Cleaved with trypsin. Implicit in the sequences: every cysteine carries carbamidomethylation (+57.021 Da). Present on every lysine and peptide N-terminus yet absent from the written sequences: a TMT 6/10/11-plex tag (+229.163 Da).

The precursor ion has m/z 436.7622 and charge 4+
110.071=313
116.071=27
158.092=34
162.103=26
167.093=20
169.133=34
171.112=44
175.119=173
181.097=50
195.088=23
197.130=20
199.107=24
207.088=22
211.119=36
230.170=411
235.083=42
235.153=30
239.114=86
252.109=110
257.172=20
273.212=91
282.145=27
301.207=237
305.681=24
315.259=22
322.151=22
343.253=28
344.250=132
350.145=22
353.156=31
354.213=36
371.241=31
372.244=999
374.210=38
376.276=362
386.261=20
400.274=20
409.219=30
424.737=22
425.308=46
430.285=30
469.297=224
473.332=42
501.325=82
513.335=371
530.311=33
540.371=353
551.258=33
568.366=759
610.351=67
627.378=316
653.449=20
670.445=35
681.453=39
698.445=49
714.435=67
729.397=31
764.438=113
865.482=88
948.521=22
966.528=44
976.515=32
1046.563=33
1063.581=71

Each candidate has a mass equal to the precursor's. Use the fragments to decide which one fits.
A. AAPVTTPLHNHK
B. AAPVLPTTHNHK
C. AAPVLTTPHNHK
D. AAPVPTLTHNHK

It's B: AAPVLPTTHNHK. Ion types: b and y; matched: 9 for A, 13 for B, 11 for C and 10 for D.

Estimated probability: 99%
Interpreted peaks: 372.24 (b2), 568.37 (b4), 230.17 (tag ion), 513.34 (y2), 376.28 (y1), 540.37 (a4), 627.38 (y3), 110.07 (immonium H), 301.21 (b1), 469.30 (b3), 344.25 (a2), 764.44 (y4), 252.11 (internal HN), 273.21 (a1), 865.48 (y5), 239.11 (internal TH), 1063.58 (y7), 610.35 (y3-NH3), 181.10 (internal PT-H2O), 966.53 (y6), 171.11 (internal PT-CO), 681.45 (b5), 374.21 (y4-NH3^2), 211.12 (internal TH-CO), 169.13 (internal PV-CO), 551.26 (internal PTTHN), 1046.56 (y7-NH3), 353.16 (internal THN), 199.11 (internal PT), 305.68 (y3-NH3^2), 424.74 (y5-NH3^2), 948.52 (y6-H2O), 197.13 (internal PV), 257.17 (y2^2)